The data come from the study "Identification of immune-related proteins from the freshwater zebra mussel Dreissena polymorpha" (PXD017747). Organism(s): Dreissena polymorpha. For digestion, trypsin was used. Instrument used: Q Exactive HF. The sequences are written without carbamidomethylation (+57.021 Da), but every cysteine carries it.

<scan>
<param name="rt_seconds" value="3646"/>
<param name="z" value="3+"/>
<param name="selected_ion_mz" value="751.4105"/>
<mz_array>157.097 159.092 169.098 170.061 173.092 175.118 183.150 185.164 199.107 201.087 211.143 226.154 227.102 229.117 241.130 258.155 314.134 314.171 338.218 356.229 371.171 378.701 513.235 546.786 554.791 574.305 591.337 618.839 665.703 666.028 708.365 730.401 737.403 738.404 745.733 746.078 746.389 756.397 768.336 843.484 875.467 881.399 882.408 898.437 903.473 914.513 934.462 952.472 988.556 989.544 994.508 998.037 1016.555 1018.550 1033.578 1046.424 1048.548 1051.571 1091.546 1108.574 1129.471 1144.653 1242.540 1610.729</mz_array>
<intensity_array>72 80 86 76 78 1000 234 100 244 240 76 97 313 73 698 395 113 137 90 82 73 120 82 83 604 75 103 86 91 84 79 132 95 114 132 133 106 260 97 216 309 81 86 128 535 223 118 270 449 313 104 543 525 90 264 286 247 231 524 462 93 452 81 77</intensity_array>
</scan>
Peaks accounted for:
y1 +R 175.118
y4 +PYR 591.337
y5 +F 738.404
y6 +C 898.437
y8 +PI 1108.574
y8 2+ 554.791
y9 2+ +K 618.839
y16 2+ 998.037
b2 +TR 258.155
b7 756.397
b7 2+ 378.701
b8 +F 903.473
b9 +I 1016.555
b10 +K 1144.653
y4-NH3 574.305
y8-NH3 1091.546
b2-NH3 241.130
a9 988.556
precursor-NH3 3+ 745.733
PI-CO internal 183.150
PI internal 211.143
KP internal 226.154
Hits:
  TRPSLNSFIKPICFPYRR (prob. 0.99)
Calculated monoisotopic mass: 2251.2048 Da
Precursor error: +2.2 ppm
Cleavages seen: 9 of 17
Source protein: C3/C5 convertase (DPMN_149684, A0A9D4J5J2)
Stretches of unproven order: T1-R2, P3-S7, P11-I12, P15-R17